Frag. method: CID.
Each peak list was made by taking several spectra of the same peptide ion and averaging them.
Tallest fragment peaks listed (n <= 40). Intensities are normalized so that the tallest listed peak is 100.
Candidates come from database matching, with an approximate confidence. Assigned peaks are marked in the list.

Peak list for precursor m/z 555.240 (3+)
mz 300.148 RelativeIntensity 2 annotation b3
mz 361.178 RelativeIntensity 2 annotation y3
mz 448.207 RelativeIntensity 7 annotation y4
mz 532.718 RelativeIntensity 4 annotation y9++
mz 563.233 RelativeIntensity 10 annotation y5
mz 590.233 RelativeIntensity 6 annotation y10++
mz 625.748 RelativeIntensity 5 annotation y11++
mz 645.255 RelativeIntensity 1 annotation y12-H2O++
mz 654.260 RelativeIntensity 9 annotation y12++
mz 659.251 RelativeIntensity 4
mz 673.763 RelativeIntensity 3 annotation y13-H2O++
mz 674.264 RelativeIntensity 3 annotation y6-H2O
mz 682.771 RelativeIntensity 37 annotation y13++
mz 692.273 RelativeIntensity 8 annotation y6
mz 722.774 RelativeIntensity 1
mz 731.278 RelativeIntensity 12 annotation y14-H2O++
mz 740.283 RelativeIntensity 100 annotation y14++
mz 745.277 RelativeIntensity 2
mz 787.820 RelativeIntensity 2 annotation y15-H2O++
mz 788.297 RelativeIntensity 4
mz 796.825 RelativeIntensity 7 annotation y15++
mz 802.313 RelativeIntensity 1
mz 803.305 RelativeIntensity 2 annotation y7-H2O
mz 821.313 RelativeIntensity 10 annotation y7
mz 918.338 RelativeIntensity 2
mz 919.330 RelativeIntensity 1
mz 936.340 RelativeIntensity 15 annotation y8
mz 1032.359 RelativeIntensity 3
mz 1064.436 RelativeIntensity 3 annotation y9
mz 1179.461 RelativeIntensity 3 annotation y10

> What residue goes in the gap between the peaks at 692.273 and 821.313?
That is a gap of 129.040, so it matches glutamate (E) (residue mass 129.043).

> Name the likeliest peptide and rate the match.
ALDGGADKDEEDSEGR
How sure: 99%
Alternatives: none found

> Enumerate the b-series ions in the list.
b3.

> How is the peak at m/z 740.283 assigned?
m/z 740.283 represents y14++, namely the last 14 residues (DGGADKDEEDSEGR), charge 2+.

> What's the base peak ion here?
The m/z 740.283 peak is y14++, meaning the last 14 residues (DGGADKDEEDSEGR), charge 2+.